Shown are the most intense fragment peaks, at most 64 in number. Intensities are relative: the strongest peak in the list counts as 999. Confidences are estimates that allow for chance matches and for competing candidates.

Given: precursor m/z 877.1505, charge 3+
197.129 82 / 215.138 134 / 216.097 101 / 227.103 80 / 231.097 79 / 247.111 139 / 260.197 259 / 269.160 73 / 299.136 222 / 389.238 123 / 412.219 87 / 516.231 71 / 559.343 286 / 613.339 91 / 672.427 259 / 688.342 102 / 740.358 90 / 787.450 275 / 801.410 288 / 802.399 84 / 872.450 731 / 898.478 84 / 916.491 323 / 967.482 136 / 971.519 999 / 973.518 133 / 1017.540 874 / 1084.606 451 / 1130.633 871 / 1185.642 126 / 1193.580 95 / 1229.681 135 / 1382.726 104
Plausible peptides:
* KAMLEDIAVLTGGTVITEDLGLELK, 0.99
Theoretical neutral mass: 2628.4296 Da; Matched intensity: 85%; Bond coverage: 15 of 24; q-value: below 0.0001; Source protein: Chaperonin GroEL (groEL, Q8CWW6); Taxon: Streptococcus mutans; Neutral mass: 2628.430 Da
Fragment matches: internal LT-H2O 197.129, internal LT 215.138, internal TGG 216.097, internal TE 231.097, y2 260.197, y3 389.238, y5 559.343, b12-NH3++ 613.339, y6 672.427, b6 688.342, y7 787.450, b7 801.410, b8 872.450, y8-H2O 898.478, y8 916.491, b9 971.519, y9 1017.540, b10 1084.606, y10 1130.633, b11 1185.642, y11 1229.681, b14-H2O 1382.726

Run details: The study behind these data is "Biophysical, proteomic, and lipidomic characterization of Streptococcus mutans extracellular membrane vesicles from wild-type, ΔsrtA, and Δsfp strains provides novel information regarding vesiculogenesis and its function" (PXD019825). The sample analysed here came from Streptococcus mutans serotype C. Recorded for this sample: material: cytoplasmic membrane; medium: Terleckyj defined medium; genotype: sfp deletion. The digesting enzyme was trypsin. MS instrument: Q Exactive HF.